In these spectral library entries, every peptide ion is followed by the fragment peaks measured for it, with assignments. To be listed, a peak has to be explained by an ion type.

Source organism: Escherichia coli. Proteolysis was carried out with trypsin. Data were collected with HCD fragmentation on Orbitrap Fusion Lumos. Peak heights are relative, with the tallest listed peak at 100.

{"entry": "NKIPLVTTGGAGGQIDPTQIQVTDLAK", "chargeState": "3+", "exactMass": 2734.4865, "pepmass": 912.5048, "mz": [243.146, 356.230, 547.310, 607.345, 646.380, 647.861, 664.858, 665.436, 704.404, 761.917, 766.485, 774.438, 887.524, 924.997, 1015.581, 1036.040, 1116.625, 1166.656, 1182.134, 1190.642, 1195.672, 1213.682, 1247.182, 1294.716, 1295.200, 1328.710, 1407.803, 1441.797, 1522.830], "intensity": [14.9, 35.4, 13.8, 63.8, 14.6, 20.6, 11.6, 22.7, 37.4, 25.5, 8.9, 25.5, 23.9, 16.7, 10.5, 25.5, 9.2, 7.8, 9.5, 27.5, 7.5, 100.0, 8.0, 24.0, 10.3, 75.3, 13.6, 24.1, 25.5], "label": ["b2", "b3", "y5", "y11++", "y6", "b14++", "y12++", "b6", "b15++", "b16++", "b7", "y7", "y8", "b19++", "y9", "y21++", "y10", "b13", "y24-NH3++", "y24++", "y11-H2O", "y11", "y25++", "b14", "b26++", "y12", "b15", "y13", "b16"]}
P(correct): 0.99

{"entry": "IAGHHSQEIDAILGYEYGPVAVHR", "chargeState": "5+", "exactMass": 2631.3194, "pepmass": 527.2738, "mz": [171.113, 175.120, 193.098, 221.093, 265.119, 275.104, 293.114, 312.179, 334.177, 339.707, 350.136, 368.218, 397.538, 411.248, 416.545, 430.706, 449.750, 454.240, 462.579, 462.914, 481.586, 482.285, 487.248, 505.266, 514.272, 535.757, 544.762, 571.275, 580.280, 581.354, 595.804, 615.310, 624.314, 627.817, 636.822, 678.407, 680.857, 693.365, 721.876, 731.361, 735.429, 803.406, 803.908, 860.404, 867.929, 898.492, 973.487, 1027.535, 1088.514, 1159.551], "intensity": [1.0, 3.6, 11.2, 7.2, 4.3, 1.4, 5.0, 6.2, 1.2, 7.1, 6.0, 10.0, 4.6, 5.0, 2.6, 4.9, 20.1, 13.1, 2.7, 3.6, 3.8, 10.9, 2.8, 9.9, 15.2, 1.7, 34.4, 2.9, 100.0, 2.9, 13.9, 2.1, 52.3, 1.9, 44.3, 11.1, 22.6, 6.5, 13.0, 1.1, 19.4, 1.3, 1.6, 2.8, 2.0, 13.4, 1.1, 3.1, 1.8, 10.5], "label": ["int(LG)", "y1", "int(GY-CO)", "int(GY)", "int(YE-CO)", "int(YE-H2O)", "int(YE)", "y2", "int(LGY)", "y6++", "int(GYE)", "y7++", "y10+++", "y3", "y11+++", "b8++", "y8++", "y12+++", "b13+++", "b13+++ isotope", "b14+++", "y4", "b9++", "y9-H2O++", "y9++", "b10-H2O++", "b10++", "b11-H2O++", "b11++", "y5", "y10++", "y11-H2O++", "y11++", "b12-H2O++", "b12++", "y6", "y12++", "b13++", "b14++", "b7", "y7", "b15++", "b15++ isotope", "b8", "b16++", "y8", "b9", "y9", "b10", "b11"]}
P(correct): 0.99

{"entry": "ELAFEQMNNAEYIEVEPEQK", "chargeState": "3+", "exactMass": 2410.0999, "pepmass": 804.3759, "mz": [215.140, 243.135, 249.160, 258.145, 277.155, 355.162, 406.198, 486.258, 501.269, 567.789, 612.301, 630.312, 718.343, 729.381, 840.413, 858.423, 971.508, 1077.471, 1134.572, 1148.507, 1260.528, 1263.615, 1277.551, 1440.615], "intensity": [11.4, 15.0, 9.7, 7.4, 9.3, 9.1, 8.3, 10.1, 95.4, 11.7, 13.3, 31.1, 9.1, 59.0, 11.7, 100.0, 47.8, 8.4, 30.8, 12.6, 9.5, 14.3, 59.7, 25.9], "label": ["a2", "b2", "int(YI-CO)", "y2-NH3", "int(YI)", "int(PEQ)", "int(EYI)", "y8++", "y4", "y9++", "y5-H2O", "y5", "b6", "y6", "y7-H2O", "y7", "y8", "b9", "y9", "b10", "b11-NH3", "y10", "b11", "b12"]}
P(correct): 0.98